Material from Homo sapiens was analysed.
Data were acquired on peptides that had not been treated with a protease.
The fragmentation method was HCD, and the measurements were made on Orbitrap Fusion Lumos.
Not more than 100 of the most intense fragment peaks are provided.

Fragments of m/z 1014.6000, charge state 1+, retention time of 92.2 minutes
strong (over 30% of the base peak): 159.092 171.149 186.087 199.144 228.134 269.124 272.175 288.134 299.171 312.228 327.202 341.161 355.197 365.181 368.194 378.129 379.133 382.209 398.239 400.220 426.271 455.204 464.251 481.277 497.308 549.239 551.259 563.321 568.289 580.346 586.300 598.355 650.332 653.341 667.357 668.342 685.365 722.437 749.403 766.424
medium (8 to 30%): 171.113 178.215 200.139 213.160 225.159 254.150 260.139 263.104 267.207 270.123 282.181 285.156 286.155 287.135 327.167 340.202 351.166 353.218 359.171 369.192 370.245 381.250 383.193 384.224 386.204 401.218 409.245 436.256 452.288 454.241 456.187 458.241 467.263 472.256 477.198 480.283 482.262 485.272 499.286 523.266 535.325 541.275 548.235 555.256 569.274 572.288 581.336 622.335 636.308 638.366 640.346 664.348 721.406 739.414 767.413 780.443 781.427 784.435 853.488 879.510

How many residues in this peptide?
A total of 9 residues.

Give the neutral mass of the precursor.
Using (m/z − 1.00728) × 1, the mass is 1013.593 Da.

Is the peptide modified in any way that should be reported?
The answer is no.

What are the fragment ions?
W immonium: 159.092
a_2: 171.149
b_2: 199.144
y_2-H2O: 213.160
int. NAT-H2O: 269.124
int. NAT: 287.135
int. LNA: 299.171
b_3: 312.228
int. VLN: 327.202
int. ATW-H2O: 341.161
int. ATW: 359.171
int. VLNA: 398.239
int. LNAT: 400.220
int. TWL: 401.218
b_4-NH3: 409.245
b_4: 426.271
int. ATWL: 472.256
b_5-NH3: 480.283
b_5: 497.308
b_6-H2O: 580.346
b_6: 598.355
y_6-H2O: 685.365
b_7-H2O: 766.424
b_7-NH3: 767.413
b_7: 784.435
b_8-H2O: 879.510

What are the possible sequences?
VVLNATWLV, 98%

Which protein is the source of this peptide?
Stearoyl-CoA desaturase (SCD, O00767), residues 256 to 264.

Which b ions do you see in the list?
b2, b3, b4, b5, b6 and b7.